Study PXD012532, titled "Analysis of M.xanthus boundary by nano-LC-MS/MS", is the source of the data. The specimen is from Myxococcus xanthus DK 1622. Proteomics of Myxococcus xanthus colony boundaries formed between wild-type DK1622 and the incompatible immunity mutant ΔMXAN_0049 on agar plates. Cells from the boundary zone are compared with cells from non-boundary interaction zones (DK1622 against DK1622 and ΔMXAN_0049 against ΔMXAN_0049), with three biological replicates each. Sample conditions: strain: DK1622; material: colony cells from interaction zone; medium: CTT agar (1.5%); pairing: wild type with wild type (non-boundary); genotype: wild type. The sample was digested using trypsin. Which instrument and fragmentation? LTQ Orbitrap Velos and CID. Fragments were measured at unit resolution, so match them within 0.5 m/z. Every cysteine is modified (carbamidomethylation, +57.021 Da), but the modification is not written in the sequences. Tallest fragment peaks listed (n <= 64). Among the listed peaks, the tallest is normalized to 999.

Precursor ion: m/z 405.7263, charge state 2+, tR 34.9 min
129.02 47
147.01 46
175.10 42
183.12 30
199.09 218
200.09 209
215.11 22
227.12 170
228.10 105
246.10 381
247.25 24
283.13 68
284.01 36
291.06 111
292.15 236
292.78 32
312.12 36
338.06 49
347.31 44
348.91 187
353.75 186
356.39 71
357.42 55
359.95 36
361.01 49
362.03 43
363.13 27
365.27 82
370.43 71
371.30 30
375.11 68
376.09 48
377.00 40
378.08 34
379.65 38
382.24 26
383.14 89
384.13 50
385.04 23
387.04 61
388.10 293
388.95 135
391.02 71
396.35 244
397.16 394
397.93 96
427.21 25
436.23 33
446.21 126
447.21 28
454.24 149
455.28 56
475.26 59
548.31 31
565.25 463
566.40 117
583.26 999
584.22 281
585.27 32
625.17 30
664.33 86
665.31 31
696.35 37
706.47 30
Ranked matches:
1) NLHAEVK (prob. 0.99)
Mods: none
Calculated monoisotopic mass: 809.4396 Da
Precursor mass error: -1.9 ppm
Matched intensity: 51%
Bonds covered: 6 of 6
Protein match: Uncharacterized protein (MXAN_4024, Q1D570)
Neutral mass: 809.438 Da
Peaks accounted for: 147.01 is y1, 246.10 is y2, 375.11 is y3, 446.21 is y4, 583.26 is y5, 292.15 is y5++, 696.35 is y6, 348.91 is y6++, 365.27 is b3, 436.23 is b4, 565.25 is b5, 664.33 is b6, 548.31 is b5-NH3, 397.16 is precursor-H2O++, 447.21 is y4 iso1, 566.40 is b5 iso1, 584.22 is y5 iso1, 665.31 is b6 iso1